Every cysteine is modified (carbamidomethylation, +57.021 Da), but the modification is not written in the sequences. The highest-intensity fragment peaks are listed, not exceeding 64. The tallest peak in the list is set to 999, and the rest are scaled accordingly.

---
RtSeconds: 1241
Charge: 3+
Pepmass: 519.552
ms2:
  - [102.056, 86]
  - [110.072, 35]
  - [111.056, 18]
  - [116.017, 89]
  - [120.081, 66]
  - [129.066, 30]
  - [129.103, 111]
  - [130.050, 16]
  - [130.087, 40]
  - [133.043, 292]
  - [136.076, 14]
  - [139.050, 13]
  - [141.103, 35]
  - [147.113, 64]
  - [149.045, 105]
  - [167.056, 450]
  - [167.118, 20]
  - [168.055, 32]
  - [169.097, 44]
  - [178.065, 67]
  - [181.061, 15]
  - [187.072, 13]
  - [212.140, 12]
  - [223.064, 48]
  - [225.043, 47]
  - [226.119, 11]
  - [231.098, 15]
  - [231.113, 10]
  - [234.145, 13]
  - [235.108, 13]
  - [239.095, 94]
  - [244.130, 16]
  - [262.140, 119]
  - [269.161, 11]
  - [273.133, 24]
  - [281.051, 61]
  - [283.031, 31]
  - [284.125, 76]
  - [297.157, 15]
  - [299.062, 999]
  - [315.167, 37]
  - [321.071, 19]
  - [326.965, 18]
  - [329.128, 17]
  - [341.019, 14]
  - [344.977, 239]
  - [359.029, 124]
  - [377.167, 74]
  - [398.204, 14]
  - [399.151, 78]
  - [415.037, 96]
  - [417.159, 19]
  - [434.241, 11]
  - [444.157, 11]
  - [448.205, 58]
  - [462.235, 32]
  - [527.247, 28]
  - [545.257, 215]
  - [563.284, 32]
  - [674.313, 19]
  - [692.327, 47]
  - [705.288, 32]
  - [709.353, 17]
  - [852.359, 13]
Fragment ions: 147.113 y1 +K, 262.140 y2 +D, 377.167 y3 +D, 448.205 y4 +A, 545.257 y5 +P, 273.133 y5++, 705.288 y6 +C, 315.167 b3 +KAD, 462.235 b4 +F, 563.284 b5 +T, 692.327 b6 +E, 852.359 b7 +C, 129.103 y1-H2O, 130.087 y1-NH3, 244.130 y2-H2O, 527.247 y5-H2O, 297.157 b3-H2O, 674.313 b6-H2O, 434.241 a4, 284.125 int PAD, 329.128 int CPA, 399.151 int PADD, 444.157 int CPAD, 102.056 imm E, 120.081 imm F, 133.043 imm C(cam)
Candidate sequences:
1. KADFTECCPADDK (0.99)
Mods: only the fixed ones
Formula: C63H97N17O25S2
Calculated monoisotopic mass: 1555.6283 Da
Share of listed intensity explained: 36%
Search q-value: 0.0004
Cleavage: one end was not made by the enzyme
Order not shown by the fragments: K1-D3

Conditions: Taxonomy: Equus caballus. Experimental condition: material: synovial fluid; extract: native (no depletion). Digestion protease: trypsin. The peptides were measured on Q Exactive.